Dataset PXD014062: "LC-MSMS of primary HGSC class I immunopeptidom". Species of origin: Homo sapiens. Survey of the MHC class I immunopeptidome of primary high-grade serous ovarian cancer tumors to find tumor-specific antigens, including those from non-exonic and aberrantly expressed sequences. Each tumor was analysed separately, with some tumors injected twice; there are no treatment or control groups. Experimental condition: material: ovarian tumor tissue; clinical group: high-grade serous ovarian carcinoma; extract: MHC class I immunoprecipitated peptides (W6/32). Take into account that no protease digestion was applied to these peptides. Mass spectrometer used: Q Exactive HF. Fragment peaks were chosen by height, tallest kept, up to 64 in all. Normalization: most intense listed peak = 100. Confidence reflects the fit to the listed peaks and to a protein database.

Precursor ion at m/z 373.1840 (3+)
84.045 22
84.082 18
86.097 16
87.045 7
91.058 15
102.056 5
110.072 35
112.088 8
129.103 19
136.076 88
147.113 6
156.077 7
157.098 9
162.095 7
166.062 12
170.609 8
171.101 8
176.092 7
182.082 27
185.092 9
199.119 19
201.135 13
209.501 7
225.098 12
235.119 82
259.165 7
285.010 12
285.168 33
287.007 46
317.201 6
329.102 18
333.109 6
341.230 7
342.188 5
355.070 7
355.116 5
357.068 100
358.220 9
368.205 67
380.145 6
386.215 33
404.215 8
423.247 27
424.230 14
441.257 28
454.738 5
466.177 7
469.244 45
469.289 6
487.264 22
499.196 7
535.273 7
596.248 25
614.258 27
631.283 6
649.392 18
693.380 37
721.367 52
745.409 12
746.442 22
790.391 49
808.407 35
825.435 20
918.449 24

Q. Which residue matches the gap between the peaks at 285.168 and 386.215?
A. A residue mass of 101.048, that of threonine (T), matches the observed gap of 101.047.

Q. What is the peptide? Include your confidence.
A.
#1 RQTTPHSQY, almost certain, 99%

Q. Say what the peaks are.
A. 182.082 = y1 +Y, 631.283 = y5, 285.168 = b2 +RQ, 386.215 = b3 +T, 487.264 = b4 +T, 808.407 = b7 +PHS, 380.145 = y3-NH3, 614.258 = y5-NH3, 368.205 = b3-H2O, 790.391 = b7-H2O, 918.449 = b8-H2O, 358.220 = a3, 225.098 = int HS, 235.119 = int PH, 84.045 = imm(Q-NH3), 110.072 = imm(H), 112.088 = imm(R-NH3), 136.076 = imm(Y)

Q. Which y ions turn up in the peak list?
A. y1 and y5.

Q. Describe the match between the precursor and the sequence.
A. By calculation the m/z is 373.1843, which means an error of -0.9 ppm.

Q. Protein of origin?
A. Pleckstrin homology domain-containing family O member 1 (PLEKHO1, Q53GL0), residues 396 to 404.